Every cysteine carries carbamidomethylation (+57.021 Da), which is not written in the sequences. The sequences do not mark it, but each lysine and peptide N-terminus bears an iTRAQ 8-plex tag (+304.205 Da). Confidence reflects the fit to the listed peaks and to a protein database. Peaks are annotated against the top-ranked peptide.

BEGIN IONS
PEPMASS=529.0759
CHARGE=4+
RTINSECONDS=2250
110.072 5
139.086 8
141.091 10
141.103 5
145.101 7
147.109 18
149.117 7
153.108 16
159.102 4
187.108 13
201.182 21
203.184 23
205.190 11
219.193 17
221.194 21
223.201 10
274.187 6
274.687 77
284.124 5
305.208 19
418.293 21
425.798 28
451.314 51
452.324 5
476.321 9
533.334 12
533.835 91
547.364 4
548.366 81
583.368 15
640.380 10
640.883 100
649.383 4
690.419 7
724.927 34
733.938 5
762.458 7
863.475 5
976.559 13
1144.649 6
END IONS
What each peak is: 187.108 -> internal VS; 274.687 -> y2++; 305.208 -> whole tag; 418.293 -> b1; 425.798 -> b2++; 451.314 -> y1; 476.321 -> b3++; 533.835 -> b4++; 548.366 -> y2; 583.368 -> b5++; 640.883 -> b6++; 690.419 -> b7++; 724.927 -> b8-H2O++; 1144.649 -> y8-H2O
Candidates:
1. LKTDVDVSVPK, confident
Modifications: only the fixed ones
Formula: C74[13C]21H165N22[15N]3O27
Precursor mass error: -8.4 ppm
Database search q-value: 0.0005
Precursor neutral mass: 2112.274 Da
Order not fixed by the main ion series: S8-V9

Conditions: Species of origin: Capra hircus. Conditions of this sample: strain: Anhui white goat; material: ovary; itraq mix: prepubertal and pubertal ovaries. Proteins were proteolysed with trypsin. The instrument in this experiment was Q Exactive HF.